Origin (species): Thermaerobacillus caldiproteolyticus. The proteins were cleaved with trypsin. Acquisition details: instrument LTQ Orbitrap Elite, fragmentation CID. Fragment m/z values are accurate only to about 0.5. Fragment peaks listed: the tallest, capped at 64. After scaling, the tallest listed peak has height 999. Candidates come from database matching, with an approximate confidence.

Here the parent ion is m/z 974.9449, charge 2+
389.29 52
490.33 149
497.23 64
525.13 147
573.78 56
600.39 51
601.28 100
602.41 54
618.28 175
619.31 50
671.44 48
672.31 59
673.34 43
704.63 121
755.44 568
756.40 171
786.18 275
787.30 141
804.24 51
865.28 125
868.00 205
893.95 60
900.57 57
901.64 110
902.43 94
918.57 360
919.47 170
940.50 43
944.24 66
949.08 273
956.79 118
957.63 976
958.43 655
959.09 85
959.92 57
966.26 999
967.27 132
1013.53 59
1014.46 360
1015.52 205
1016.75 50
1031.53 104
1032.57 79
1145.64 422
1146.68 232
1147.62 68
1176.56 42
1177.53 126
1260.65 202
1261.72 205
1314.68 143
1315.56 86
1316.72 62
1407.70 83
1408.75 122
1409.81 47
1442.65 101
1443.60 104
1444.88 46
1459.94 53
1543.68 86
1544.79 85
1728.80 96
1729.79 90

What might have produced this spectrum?
QSYYFDNLYHQTGQGK, probability 99%

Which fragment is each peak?
389.29 is y4, 490.33 is y5, 525.13 is b4-NH3, 600.39 is y6-H2O, 601.28 is y6-NH3, 618.28 is y6, 619.31 is y6 13C, 671.44 is b5-H2O, 672.31 is b5-NH3, 704.63 is y12^2, 755.44 is y7, 756.40 is y7 13C, 804.24 is b6, 900.57 is y8-H2O, 918.57 is y8, 919.47 is y8 13C, 966.26 is p-H2O^2, 1014.46 is b8-NH3, 1015.52 is b8-NH3 13C, 1031.53 is b8 or y9, 1145.64 is y10, 1146.68 is y10 13C, 1176.56 is b9-H2O, 1177.53 is b9-NH3, 1260.65 is y11, 1314.68 is b10-NH3, 1315.56 is b10-NH3 13C, 1407.70 is y12, 1442.65 is b11-NH3, 1443.60 is b11-NH3 13C, 1543.68 is b12-NH3, 1544.79 is b12-NH3 13C, 1728.80 is b14-NH3, 1729.79 is b14-NH3 13C